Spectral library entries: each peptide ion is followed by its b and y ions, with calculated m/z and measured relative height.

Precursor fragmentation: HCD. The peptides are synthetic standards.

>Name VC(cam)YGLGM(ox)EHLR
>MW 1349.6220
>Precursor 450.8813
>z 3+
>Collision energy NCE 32
m/z          Rel. Int.    Ion
175.119      58           y1
213.135      5            y3^2+
260.106      71           b2
277.656      2            y4^2+
288.203      47           y2
351.174      13           y5^2+
379.684      81           y6^2+
423.170      1            b3
425.262      61           y3
436.226      50           y7^2+
464.737      87           y8^2+
480.191      1            b4
546.269      46           y9^2+
554.305      55           y4
626.284      11           y10^2+
701.340      16           y5
758.361      100          y6
871.445      18           y7
928.467      55           y8
1091.530     3            y9

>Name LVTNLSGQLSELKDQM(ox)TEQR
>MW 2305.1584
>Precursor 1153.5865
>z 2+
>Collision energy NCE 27
m/z          Rel. Int.    Ion
175.119      61           y1
303.178      51           y2
428.250      39           b4
541.334      27           b5
808.362      87           y6
813.446      43           b8
839.907      31           y14^2+
883.423      35           y15^2+
923.389      82           y7
926.531      34           b9
996.986      32           y17^2+
1047.510     100          y18^2+
1051.484     43           y8
1164.568     71           y9
1293.610     47           y10
1380.642     83           y11
1498.811     43           b14
1626.870     24           b15
1678.807     34           y14
1765.839     45           y15

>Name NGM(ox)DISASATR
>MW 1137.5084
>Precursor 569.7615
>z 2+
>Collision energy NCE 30
m/z          Rel. Int.    Ion
172.072      5            b2
175.119      6            y1
276.167      4            y2
319.107      8            b3
347.204      5            y3
434.134      11           b4
434.236      13           y4
505.273      22           y5
512.740      13           y10^2+
547.218      3            b5
592.305      100          y6
705.389      22           y7
820.416      41           y8
967.451      4            y9
1024.473     6            y10

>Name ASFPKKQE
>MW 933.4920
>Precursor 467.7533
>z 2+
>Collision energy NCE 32
m/z          Rel. Int.    Ion
148.060      25           y1
159.076      17           b2
315.184      35           y5^2+
388.719      33           y6^2+
394.227      5            b7^2+
404.214      23           y3
432.235      17           y7^2+
532.309      14           y4
629.362      100          y5
659.388      6            b6
776.430      18           y6

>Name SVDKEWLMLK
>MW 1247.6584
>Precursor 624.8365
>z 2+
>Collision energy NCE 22
m/z          Rel. Int.    Ion
147.113      38           y1
187.108      27           b2
260.197      29           y2
302.135      12           b3
391.237      21           y3
430.230      10           b4
474.273      27           y7^2+
495.242      3            b8^2+
504.321      10           y4
531.786      100          y8^2+
551.784      6            b9^2+
559.272      16           b5
581.320      10           y9^2+
690.401      27           y5
745.352      8            b6
819.443      38           y6
858.436      20           b7
947.538      10           y7
989.476      30           b8
1062.565     54           y8
1102.560     32           b9

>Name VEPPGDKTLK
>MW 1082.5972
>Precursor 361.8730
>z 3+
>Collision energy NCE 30
m/z          Rel. Int.    Ion
147.113      27           y1
229.118      37           b2
245.173      1            y4^2+
260.197      8            y2
302.687      1            y5^2+
326.171      1            b3
331.198      2            y6^2+
361.245      12           y3
362.187      1            b7^2+
379.724      98           y7^2+
423.224      1            b4
428.250      77           y8^2+
480.245      1            b5
489.340      13           y4
604.366      5            y5
661.388      28           y6
758.441      100          y7

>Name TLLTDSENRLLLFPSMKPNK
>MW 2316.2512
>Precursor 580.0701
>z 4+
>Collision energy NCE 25
m/z          Rel. Int.    Ion
147.113      4            y1
215.139      56           b2
261.156      3            y2
328.223      7            b3
358.208      3            y3
401.218      40           y7^2+
429.271      2            b4
474.752      16           y8^2+
531.294      5            y9^2+
572.304      3            b10^2+
591.994      7            y15^3+
617.344      2            y5
628.846      2            b11^2+
630.336      20           y16^3+
631.330      8            b6
664.019      45           y17^3+
701.714      100          y18^3+
704.376      7            y6
724.389      2            b19^3+
739.408      10           y19^3+
801.429      50           y7
887.488      3            y15^2+
945.001      11           y16^2+
948.497      9            y8
995.525      4            y17^2+
1061.581     4            y9

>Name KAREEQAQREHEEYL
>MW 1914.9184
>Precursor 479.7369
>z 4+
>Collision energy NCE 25
m/z          Rel. Int.    Ion
132.102      25           y1
295.165      13           y2
455.232      5            b11^3+
498.247      10           b12^3+
541.261      100          b13^3+
595.615      63           b14^3+
596.615      8            y14^3+
682.345      1            b11^2+
746.866      1            b12^2+
811.388      11           b13^2+

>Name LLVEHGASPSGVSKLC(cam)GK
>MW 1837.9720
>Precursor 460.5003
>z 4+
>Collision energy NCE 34
m/z          Rel. Int.    Ion
147.113      71           y1
204.134      29           y2
227.175      31           b2
303.176      11           y5^2+
346.692      28           y6^2+
364.165      33           y3
396.226      8            y7^2+
424.737      15           y8^2+
462.238      63           y14^3+
477.249      46           y4
505.252      27           y15^3+
516.779      64           y10^2+
538.275      28           y16^3+
560.295      31           y11^2+
575.970      32           y17^3+
605.344      23           y5
624.324      43           y13^2+
692.376      100          y6
692.854      31           y14^2+
757.375      16           y15^2+
791.444      11           y7
848.466      40           y8
935.498      39           y9
1032.551     12           y10

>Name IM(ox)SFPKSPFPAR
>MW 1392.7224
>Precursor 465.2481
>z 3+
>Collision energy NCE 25
m/z          Rel. Int.    Ion
172.108      4            y3^2+
175.119      6            y1
245.642      3            y4^2+
246.156      1            y2
261.127      23           b2
294.169      39           y5^2+
337.685      17           y6^2+
343.209      51           y3
348.159      5            b3
360.691      5            b6^2+
401.732      2            y7^2+
404.207      9            b7^2+
450.259      45           y8^2+
452.733      7            b8^2+
490.277      14           y4
495.227      11           b4
523.793      9            y9^2+
526.268      3            b9^2+
567.309      100          y10^2+
587.330      57           y5
592.280      2            b5
610.313      1            b11^2+
640.826      83           y11^2+
674.362      30           y6
720.375      4            b6
802.457      3            y7
807.407      8            b7
899.510      10           y8
1051.528     1            b9

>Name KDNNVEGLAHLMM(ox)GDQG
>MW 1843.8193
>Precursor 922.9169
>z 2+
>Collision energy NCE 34
m/z          Rel. Int.    Ion
204.098      21           y2
244.129      22           b2
358.172      23           b3
376.146      7            y4
471.238      9            b9^2+
472.215      13           b4
523.182      22           y5
539.767      100          b10^2+
571.283      28           b5
596.309      47           b11^2+
654.222      13           y6
661.830      25           b12^2+
700.326      24           b6
735.347      18           b13^2+
757.348      12           b7
767.306      7            y7
821.372      26           b15^2+
870.432      24           b8
885.401      17           b16^2+
904.365      21           y8
941.469      52           b9
975.402      9            y9
1078.528     43           b10
1145.508     10           y11
1191.612     25           b11
1274.550     13           y12
1322.652     13           b12